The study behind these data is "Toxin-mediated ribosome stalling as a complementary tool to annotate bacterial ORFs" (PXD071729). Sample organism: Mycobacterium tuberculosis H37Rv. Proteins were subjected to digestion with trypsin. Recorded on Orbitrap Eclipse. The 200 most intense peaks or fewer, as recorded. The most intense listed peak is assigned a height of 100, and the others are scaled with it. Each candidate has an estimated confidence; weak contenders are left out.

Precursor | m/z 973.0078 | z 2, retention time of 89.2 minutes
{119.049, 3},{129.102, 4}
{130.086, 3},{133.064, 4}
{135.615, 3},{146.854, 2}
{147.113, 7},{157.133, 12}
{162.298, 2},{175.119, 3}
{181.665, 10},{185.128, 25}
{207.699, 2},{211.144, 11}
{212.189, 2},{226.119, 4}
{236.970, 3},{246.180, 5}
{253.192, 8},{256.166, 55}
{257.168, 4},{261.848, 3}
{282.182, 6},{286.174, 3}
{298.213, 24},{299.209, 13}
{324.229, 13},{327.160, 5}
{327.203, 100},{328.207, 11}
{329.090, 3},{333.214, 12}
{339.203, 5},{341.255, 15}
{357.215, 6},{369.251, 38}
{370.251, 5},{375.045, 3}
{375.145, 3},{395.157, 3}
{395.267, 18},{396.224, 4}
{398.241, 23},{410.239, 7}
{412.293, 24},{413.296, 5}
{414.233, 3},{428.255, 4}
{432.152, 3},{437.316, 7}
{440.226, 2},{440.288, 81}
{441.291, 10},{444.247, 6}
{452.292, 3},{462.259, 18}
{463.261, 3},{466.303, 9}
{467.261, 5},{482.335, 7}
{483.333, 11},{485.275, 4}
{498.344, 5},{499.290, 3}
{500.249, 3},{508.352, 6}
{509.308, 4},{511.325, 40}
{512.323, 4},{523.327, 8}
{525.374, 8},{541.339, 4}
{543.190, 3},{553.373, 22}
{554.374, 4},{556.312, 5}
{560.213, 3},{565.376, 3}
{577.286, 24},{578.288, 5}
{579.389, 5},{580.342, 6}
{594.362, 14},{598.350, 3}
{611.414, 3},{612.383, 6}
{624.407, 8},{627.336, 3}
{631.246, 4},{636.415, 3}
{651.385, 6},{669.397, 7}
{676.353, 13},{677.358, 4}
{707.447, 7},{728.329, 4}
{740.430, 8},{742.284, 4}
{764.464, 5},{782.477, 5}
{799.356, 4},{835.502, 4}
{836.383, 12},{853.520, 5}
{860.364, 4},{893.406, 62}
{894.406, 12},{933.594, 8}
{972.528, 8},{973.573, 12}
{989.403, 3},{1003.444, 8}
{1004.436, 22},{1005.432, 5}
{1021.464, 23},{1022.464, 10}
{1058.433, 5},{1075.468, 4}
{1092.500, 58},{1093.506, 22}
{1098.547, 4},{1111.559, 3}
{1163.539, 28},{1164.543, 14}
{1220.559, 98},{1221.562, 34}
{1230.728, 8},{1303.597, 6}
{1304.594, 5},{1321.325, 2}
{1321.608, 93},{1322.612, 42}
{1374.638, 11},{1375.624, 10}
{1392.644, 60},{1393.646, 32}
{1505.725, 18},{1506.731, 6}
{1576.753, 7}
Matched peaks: 147.113 -> y1 | 246.180 -> y2 | 333.214 -> y3 | 462.259 -> y4 | 577.286 -> y5 | 676.353 -> y6 | 836.383 -> y7 | 893.406 -> y8 | 1021.464 -> y9 | 1092.500 -> y10 | 1163.539 -> y11 | 1220.559 -> y12 | 1321.608 -> y13 | 1392.644 -> y14 | 1505.725 -> y15 | 1576.753 -> y16 | 185.128 -> b2 | 298.213 -> b3 | 369.251 -> b4 | 440.288 -> b5 | 553.373 -> b6 | 624.407 -> b7 | 782.477 -> b9 | 853.520 -> b10 | 129.102 -> y1-H2O | 130.086 -> y1-NH3 | 444.247 -> y4-H2O | 1004.436 -> y9-NH3 | 1075.468 -> y10-NH3 | 1303.597 -> y13-H2O | 1374.638 -> y14-H2O | 1375.624 -> y14-NH3 | 707.447 -> b8-H2O | 764.464 -> b9-H2O | 835.502 -> b10-H2O | 157.133 -> a2 | 341.255 -> a4 | 412.293 -> a5 | 525.374 -> a6 | 256.166 -> int. AIA | 286.174 -> int. LAT | 327.203 -> int. AIAA | 357.215 -> int. ALAT | 257.168 -> int. AIA isotope | 328.207 -> int. AIAA isotope | 370.251 -> b4 isotope | 413.296 -> a5 isotope | 441.291 -> b5 isotope | 463.261 -> y4 isotope | 554.374 -> b6 isotope | 578.288 -> y5 isotope | 677.358 -> y6 isotope | 894.406 -> y8 isotope | 1005.432 -> y9-NH3 isotope | 1022.464 -> y9 isotope | 1093.506 -> y10 isotope | 1164.543 -> y11 isotope | 1221.562 -> y12 isotope | 1304.594 -> y13-H2O isotope | 1322.612 -> y13 isotope | 1393.646 -> y14 isotope | 1506.731 -> y15 isotope
Rank 1: IAIAALATGAAQGC(+57.02)VDESVK [confident]
Modified residues: carbamidomethylation on C14; Calculated monoisotopic mass: 1943.9986 Da; Precursor mass error: +1.2 ppm; Share of listed intensity explained: 74%; Bonds covered: 18 of 19; Taxon: Mycobacterium tuberculosis; Residues whose order the peaks leave open: I1-A2